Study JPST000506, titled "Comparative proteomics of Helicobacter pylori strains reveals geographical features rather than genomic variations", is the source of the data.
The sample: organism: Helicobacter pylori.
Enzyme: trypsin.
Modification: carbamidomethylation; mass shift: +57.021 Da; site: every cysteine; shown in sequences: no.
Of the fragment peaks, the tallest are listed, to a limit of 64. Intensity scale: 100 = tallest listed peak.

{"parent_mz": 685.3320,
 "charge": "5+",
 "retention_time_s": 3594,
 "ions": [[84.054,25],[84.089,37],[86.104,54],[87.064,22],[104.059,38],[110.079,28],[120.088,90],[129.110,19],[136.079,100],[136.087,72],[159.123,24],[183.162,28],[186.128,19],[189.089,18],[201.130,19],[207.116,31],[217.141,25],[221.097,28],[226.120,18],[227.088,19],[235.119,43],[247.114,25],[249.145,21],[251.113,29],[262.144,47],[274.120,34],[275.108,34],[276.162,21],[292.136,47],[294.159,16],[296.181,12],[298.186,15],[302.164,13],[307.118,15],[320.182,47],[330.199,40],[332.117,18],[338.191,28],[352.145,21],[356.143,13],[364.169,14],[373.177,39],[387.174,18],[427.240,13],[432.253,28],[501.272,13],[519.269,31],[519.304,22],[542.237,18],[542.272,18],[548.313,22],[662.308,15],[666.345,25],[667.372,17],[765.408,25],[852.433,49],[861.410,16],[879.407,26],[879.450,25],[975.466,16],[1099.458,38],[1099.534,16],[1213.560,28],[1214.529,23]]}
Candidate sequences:
1) VTHPISEDYGNVFEYGMIYQNLSVFSGLDK | 90%
Modified residues: none
Elemental formula: C156H228N36O49S
Error: +1.7 ppm
Backbone bonds with an ion: 9 of 29
Precursor neutral mass: 3421.624 Da
Order not fixed by the main ion series: V1-I5, S6-D8, Y9-N11, V12-L22, G27-L28, D29-K30
Assignments:
y2: 262.144
y4: 432.253
y5-H2O: 501.272
y5: 519.269
b5: 548.313
y6: 666.345
y7: 765.408
y8: 852.433
b8-H2O: 861.410
b8: 879.407
b11: 1213.560